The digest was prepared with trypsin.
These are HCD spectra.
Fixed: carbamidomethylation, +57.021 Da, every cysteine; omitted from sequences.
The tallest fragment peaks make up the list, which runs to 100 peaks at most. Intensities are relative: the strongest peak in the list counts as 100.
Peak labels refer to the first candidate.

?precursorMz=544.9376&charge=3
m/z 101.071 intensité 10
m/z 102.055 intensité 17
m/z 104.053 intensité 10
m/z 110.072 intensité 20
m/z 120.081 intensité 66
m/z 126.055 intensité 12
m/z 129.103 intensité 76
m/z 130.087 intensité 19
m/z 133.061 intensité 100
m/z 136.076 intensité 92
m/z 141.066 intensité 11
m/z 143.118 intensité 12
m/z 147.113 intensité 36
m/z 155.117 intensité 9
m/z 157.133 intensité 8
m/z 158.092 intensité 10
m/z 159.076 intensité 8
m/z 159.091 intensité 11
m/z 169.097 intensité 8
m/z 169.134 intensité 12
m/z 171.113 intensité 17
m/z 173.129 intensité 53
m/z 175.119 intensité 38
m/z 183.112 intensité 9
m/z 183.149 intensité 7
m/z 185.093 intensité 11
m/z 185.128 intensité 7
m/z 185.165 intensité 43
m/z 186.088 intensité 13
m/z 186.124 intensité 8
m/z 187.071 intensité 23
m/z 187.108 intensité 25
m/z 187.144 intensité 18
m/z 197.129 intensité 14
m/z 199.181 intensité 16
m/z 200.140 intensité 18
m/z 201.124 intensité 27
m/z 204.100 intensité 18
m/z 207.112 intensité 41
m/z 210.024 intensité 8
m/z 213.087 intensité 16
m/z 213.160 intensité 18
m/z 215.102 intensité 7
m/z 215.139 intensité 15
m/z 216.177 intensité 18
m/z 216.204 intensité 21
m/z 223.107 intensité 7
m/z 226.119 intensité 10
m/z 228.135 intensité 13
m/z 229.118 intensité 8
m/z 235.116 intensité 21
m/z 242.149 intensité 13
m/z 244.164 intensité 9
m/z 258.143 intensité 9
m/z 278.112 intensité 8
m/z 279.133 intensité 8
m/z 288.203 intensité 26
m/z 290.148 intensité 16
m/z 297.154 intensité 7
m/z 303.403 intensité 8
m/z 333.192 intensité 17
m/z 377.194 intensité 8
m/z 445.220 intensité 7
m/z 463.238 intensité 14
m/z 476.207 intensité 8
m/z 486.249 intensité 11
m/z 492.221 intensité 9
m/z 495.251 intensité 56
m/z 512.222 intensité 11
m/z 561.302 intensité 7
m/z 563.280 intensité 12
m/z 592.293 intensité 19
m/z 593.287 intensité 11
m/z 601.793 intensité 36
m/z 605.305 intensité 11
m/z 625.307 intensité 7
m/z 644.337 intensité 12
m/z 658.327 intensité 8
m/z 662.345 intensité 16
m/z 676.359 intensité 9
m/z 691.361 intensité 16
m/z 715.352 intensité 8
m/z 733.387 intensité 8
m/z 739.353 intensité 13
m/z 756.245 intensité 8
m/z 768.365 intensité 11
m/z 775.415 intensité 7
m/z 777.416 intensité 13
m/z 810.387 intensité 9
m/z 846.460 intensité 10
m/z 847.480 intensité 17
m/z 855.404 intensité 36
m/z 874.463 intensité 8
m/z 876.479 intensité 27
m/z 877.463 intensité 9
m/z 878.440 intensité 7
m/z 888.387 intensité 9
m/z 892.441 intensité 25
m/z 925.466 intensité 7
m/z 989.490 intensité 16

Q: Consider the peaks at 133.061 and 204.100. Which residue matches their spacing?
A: The step is 71.039; alanine (A) has residue mass 71.037 and matches it.

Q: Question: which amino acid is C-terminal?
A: N, that is, asparagine.

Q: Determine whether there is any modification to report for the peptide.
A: No modifications to list.

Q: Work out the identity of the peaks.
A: {"104.053": "imm. M", "110.072": "imm. H", "120.081": "imm. F", "133.061": "y1+", "136.076": "imm. Y", "186.088": "y2-H2O+", "187.071": "y2-NH3+", "204.100": "y2+", "226.119": "b2-NH3+", "297.154": "b3-NH3+", "445.220": "b4+", "463.238": "b8++", "512.222": "internal-PHYN", "592.293": "b5+", "593.287": "b10-NH3++", "601.793": "b10++", "625.307": "internal-PHYNL", "658.327": "b11++", "691.361": "b6+", "715.352": "b12++", "739.353": "internal-PHYNLN", "925.466": "b8+"}

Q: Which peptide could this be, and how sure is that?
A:
1. KNAMFVPHYNLNAN 99%

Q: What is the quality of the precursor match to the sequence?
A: With a calculated m/z of 544.9366, the error comes to +1.9 ppm.

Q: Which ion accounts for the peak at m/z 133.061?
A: Peak m/z 133.061 -> y1+: the last residue (N), charge 1+.

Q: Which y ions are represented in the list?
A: y1 and y2.

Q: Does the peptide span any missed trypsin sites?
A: The peptide has 1, after K1.